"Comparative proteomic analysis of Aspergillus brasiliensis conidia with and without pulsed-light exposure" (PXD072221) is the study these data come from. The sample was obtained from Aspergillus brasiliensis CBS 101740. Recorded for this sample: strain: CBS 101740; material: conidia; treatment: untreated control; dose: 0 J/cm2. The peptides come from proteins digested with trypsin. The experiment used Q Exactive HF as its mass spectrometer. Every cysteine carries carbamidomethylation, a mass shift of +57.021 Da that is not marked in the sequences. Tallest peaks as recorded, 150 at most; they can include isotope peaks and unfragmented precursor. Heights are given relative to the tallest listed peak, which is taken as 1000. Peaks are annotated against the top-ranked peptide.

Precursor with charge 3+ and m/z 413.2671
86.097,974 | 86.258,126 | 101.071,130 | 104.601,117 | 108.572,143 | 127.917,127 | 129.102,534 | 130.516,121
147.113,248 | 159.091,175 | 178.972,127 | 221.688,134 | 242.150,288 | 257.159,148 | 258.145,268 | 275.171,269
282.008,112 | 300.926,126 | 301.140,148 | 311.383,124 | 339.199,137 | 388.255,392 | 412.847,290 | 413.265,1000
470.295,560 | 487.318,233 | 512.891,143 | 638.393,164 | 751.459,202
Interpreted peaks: 147.113 y1 +K; 275.171 y2 +Q; 388.255 y3 +L; 487.318 y4 +V; 470.295 b4; 638.393 b6 +PA; 751.459 b7 +L; 129.102 y1-H2O; 257.159 y2-H2O; 258.145 y2-NH3; 339.199 b3-H2O; 413.265 precursor+++; 242.150 int LQ; 86.097 imm L/I; 101.071 imm Q
What it could be:
1. DLKIPALVLQK, 99%
PTMs: none
Calculated mass: 1236.7806 Da
Bonds covered: 6 of 10
Taxon: Aspergillus brasiliensis